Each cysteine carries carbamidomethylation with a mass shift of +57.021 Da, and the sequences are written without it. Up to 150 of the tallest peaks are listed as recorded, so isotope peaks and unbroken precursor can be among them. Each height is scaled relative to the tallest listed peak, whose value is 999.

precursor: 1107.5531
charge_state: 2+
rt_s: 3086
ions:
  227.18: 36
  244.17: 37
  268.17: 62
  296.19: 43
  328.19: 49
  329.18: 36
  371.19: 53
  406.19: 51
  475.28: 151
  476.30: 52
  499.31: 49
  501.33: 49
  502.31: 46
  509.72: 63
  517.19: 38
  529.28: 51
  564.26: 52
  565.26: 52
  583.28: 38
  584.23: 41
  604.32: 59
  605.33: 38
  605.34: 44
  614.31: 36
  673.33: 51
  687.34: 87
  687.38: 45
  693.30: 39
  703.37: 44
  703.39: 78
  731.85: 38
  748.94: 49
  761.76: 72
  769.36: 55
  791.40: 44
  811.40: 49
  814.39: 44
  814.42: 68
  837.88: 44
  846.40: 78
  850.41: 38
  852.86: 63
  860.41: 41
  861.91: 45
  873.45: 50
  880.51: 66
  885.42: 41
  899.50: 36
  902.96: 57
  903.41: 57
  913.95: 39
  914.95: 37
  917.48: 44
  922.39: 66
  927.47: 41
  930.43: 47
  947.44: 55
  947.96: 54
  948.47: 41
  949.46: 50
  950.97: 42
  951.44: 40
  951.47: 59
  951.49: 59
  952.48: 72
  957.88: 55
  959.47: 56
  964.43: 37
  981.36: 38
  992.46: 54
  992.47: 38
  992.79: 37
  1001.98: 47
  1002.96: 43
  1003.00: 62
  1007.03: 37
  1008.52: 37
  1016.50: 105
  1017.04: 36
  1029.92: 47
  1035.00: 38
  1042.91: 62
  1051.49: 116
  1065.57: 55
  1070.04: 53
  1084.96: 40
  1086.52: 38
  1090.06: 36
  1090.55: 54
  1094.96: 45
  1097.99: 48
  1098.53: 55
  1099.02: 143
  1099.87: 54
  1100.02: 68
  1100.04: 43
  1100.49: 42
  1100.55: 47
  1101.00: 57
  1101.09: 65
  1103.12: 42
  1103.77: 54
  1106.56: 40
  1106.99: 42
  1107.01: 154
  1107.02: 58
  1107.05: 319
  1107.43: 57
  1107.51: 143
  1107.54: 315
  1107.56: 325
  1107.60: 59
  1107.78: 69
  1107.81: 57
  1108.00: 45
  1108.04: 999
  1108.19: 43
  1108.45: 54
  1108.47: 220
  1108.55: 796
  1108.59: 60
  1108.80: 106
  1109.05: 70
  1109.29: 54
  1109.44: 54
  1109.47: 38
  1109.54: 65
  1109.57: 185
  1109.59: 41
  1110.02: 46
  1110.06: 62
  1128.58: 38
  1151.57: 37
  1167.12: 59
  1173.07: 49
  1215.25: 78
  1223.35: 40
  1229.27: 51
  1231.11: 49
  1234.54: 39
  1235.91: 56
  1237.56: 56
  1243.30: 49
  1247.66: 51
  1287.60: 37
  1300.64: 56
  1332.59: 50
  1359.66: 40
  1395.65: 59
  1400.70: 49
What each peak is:
1107.54  precursor²⁺
475.28  y4
1099.02  precursor-NH3²⁺
703.39  y6
814.42  y13²⁺
604.32  y5
1098.53  precursor-H2O²⁺
992.46  y17-H2O²⁺
1090.55  b10
1400.70  y11
328.19  b3
814.39  b8
927.47  b9
1287.60  y10
Best hit: IVDSDGNLIYEEYVETQVK
How sure: 0.90
Modified residues: none | Chemical formula: C98H152N22O36 | Precursor error: +8.0 ppm | Intensity explained: 11% | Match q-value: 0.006 | Species: Candidatus Lokiarchaeum | Neutral mass: 2213.092 Da | Residues whose order the peaks leave open: I1-D3, S4-G6, N7-L8, E11-Y13, T16-K19

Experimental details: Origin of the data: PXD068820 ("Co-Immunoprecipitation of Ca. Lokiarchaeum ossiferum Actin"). The origin of the sample is Candidatus Lokiarchaeum ossiferum. Recorded for this sample: material: formaldehyde-crosslinked cell lysate; treatment: anti-Lokiactin antibody pull-down; extract: immunoprecipitation, on-bead digest. Proteolysis was carried out with trypsin. What were the spectra measured on? timsTOF HT.